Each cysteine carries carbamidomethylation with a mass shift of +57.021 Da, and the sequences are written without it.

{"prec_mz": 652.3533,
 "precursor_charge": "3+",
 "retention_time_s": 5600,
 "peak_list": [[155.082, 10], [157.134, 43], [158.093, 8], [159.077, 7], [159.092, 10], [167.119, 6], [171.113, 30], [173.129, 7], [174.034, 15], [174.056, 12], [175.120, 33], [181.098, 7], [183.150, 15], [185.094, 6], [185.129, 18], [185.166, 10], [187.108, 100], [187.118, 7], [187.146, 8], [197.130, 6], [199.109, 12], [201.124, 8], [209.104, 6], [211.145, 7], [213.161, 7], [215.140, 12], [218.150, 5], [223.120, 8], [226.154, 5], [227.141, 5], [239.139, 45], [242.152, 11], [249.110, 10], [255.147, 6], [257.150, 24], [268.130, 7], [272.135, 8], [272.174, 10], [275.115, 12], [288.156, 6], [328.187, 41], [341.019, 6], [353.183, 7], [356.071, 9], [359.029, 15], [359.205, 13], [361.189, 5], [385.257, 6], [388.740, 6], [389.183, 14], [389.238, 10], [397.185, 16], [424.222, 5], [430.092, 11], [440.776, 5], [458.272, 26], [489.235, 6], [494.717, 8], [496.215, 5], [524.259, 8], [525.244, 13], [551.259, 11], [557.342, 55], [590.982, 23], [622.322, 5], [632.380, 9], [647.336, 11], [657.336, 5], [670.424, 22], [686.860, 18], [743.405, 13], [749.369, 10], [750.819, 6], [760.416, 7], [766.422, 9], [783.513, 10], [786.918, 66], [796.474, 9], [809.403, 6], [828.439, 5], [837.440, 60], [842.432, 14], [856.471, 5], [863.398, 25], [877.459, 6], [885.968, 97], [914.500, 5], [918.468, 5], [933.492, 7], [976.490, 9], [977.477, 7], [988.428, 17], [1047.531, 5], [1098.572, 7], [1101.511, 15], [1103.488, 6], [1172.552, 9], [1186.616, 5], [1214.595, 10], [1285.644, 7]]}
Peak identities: a(2) (157.13), y(1)-NH3 (158.09), b(2)-H2O (167.12), y(1) (175.12), b(2) (185.13), y(2)-NH3 (255.15), y(2) (272.17), int SIS (288.16), y(3) (359.21), y(4) (458.27), y(5) (557.34), y(16)^3+ (590.98), y(6) (670.42), y(12)^2+ (686.86), y(13)^2+ (743.41), y(7) (783.51), y(14)^2+ (786.92), y(15)-H2O^2+ (828.44), y(15)^2+ (837.44), y(16)-NH3^2+ (877.46), y(16)^2+ (885.97), y(17)-H2O^2+ (933.49), b(11) (1172.55), b(12) (1285.64)
Potential peptides:
1. ALPTSISSTYELIVVSPR with a sodium ion in place of a proton (+21.982 Da); the site is not settled [90%]
Source protein: NADH:ubiquinone reductase (non-electrogenic) (CHLRE_19g750547v5, A0A2K3CNE3) | Location: 95-112 | Organism: Chlamydomonas reinhardtii

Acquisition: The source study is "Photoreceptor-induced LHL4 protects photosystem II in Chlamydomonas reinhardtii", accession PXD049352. Taxonomy: Chlamydomonas reinhardtii. Protease for the digest: trypsin. Spectra were acquired on Orbitrap Exploris 480.